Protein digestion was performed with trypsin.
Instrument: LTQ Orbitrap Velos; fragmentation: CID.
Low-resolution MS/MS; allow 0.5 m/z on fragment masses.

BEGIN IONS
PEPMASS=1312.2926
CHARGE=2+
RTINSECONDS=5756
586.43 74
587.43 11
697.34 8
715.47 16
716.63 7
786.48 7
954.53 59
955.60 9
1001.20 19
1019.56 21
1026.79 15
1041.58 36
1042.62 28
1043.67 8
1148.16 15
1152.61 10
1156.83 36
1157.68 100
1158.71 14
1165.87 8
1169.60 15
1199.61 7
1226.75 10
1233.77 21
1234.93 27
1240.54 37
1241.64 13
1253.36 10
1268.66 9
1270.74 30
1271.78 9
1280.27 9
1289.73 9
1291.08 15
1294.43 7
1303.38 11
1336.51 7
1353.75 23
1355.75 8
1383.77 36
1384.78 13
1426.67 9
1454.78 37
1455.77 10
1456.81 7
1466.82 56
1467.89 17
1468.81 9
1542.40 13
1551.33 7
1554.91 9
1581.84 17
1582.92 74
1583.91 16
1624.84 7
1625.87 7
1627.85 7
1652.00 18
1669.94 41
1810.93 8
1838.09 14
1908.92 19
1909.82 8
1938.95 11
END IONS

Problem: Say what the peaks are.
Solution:
| m/z | ion |
|---|---|
| 1157.68 | b6 |
| 586.43 | y3 |
| 1582.92 | b10 |
| 954.53 | y7 |
| 1466.82 | y12 |
| 1669.94 | b11 |
| 1454.78 | b9 |
| 1240.54 | y10 |
| 1383.77 | b8 |
| 1041.58 | y8 |
| 1270.74 | b7 |
| 1042.62 | b5 |
| 1353.75 | y11 |
| 1019.56 | b15 2+ |
| 1652.00 | b11-H2O |
| 1581.84 | y13 |
| 1467.89 | y12 M+1 |
| 1583.91 | b10 M+1 |
| 715.47 | y4 |
| 1169.60 | y9 |
| 1026.79 | y15 2+ |
| 1148.16 | y17 2+ |
| 1838.09 | b13 |
| 1158.71 | b6 M+1 |
| 1241.64 | y10 M+1 |
| 1384.78 | b8 M+1 |
| 1303.38 | parent-H2O 2+ |
| 587.43 | y3 M+1 |
| 1455.77 | b9 M+1 |
| 1152.61 | y9-NH3 |
| 1554.91 | a10 |
| 955.60 | y7 M+1 |
| 1271.78 | b7 M+1 |
| 1043.67 | b5 M+1 |
| 1355.75 | a8 |
| 697.34 | y4-H2O |
| 786.48 | y5 |
| 716.63 | y4 M+1 |

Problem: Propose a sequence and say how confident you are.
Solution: [TMT6plex]-VNEIK[TMT6plex]DILAQSPAAEPLK[TMT6plex]
Assignment confidence: confident
Also possible: nothing close

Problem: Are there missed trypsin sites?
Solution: The enzyme failed to cut after K5, giving a count of 1.

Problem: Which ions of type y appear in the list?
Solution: y3, y4, y5, y7, y8, y9, y10, y11, y12, y13, y15 and y17.

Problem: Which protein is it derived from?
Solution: Laminin subunit beta-1 (Lamb1, P02469), residues 1227 to 1244.

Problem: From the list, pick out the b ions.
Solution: b5, b6, b7, b8, b9, b10, b11, b13 and b15.